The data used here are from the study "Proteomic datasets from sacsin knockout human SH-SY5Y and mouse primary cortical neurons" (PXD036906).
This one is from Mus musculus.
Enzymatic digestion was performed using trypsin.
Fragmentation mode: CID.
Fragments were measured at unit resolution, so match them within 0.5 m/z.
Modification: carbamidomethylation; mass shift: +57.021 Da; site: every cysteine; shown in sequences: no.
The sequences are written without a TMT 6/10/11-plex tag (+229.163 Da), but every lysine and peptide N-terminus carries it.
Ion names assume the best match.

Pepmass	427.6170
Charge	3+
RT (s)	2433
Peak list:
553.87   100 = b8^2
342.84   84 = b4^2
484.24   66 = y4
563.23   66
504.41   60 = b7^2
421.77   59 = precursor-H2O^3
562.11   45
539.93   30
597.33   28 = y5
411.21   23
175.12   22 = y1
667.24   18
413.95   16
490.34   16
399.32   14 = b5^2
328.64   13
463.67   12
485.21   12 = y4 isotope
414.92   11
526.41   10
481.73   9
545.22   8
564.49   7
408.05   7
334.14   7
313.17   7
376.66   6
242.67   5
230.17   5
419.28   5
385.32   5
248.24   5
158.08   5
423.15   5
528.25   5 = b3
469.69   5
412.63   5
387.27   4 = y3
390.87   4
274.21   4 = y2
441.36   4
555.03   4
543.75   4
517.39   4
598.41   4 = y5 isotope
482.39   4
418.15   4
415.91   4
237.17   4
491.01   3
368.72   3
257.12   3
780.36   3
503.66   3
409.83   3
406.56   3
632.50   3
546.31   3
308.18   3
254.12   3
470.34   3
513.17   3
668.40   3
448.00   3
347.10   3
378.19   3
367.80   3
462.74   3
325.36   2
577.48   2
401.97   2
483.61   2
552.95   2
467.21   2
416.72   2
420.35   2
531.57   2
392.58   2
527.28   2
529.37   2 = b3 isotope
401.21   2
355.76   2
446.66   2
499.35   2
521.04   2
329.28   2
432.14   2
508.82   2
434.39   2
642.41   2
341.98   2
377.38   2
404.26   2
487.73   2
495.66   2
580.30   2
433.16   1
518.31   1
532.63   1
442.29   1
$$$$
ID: LANRIPIVR [very strong, 99%]
Precursor mass error: +0.0 ppm | Share of listed intensity explained: 48% | Cleavages seen: 6 of 8 | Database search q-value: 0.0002 | Source protein: Sodium-driven chloride bicarbonate exchanger (Slc4a10, Q5DTL9) | Residues: 229-237